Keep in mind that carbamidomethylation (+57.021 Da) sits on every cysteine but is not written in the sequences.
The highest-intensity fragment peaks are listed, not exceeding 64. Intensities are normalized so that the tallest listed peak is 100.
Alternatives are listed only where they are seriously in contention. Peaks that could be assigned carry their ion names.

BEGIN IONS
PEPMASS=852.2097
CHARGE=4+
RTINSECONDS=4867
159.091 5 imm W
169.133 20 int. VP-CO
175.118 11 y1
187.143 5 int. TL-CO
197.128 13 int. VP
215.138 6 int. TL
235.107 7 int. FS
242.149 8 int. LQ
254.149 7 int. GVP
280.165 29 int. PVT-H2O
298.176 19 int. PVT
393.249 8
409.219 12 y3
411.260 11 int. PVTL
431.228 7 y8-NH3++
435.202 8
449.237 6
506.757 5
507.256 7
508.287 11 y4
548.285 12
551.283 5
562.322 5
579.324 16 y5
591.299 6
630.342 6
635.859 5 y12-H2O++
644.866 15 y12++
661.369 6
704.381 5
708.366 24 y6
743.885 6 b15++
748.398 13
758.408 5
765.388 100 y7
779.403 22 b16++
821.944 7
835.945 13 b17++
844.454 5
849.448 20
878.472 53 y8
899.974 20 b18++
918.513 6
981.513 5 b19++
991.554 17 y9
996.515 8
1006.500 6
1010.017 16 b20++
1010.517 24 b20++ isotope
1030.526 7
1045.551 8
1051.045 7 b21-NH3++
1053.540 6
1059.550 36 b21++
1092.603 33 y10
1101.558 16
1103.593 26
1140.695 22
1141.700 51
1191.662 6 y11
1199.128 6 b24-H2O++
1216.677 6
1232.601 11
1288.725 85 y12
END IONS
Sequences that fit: {"DTAGQKGTGKWTAIAALQYGVPVTLIGEAVFSR": "confident"}
Elemental formula: C154H245N41O46
Calculated mass: 3404.8092 Da
Bond coverage: 17 of 32
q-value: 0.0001
From protein: 6-phosphogluconate dehydrogenase, decarboxylating (Pgd, P41572)
Residues: 254-286
Protein's organism: Drosophila melanogaster
Order not shown by the fragments: D1-A15, F31-S32
Likely interfering peptide: LADQCTGLQGFLIFHSFGGGTGSGFTSLLMER [z=4] - y3 at 435.202, y4 at 548.285, y5 at 661.369, y6 at 748.398, y7 at 849.448, y8 at 996.515, y9 at 1053.540

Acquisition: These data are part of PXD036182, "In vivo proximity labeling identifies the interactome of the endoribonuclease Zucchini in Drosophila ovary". Organism(s): Drosophila melanogaster. Ovaries lysed in SDS, acetone precipitated, urea denatured, reduced, alkylated, trypsin digested; biotinylated peptides enriched on streptavidin beads and eluted with acetonitrile/TFA; label-free LC-MS/MS on Orbitrap Eclipse. Sample details: material: ovary; genotype: transgenic Zucchini-TurboID; treatment: bait: Zucchini-TurboID; extract: streptavidin-enriched biotinylated peptides. Peptides were produced with trypsin as the protease. The peptide ions were fragmented by HCD; the mass spectrometer was Orbitrap Eclipse.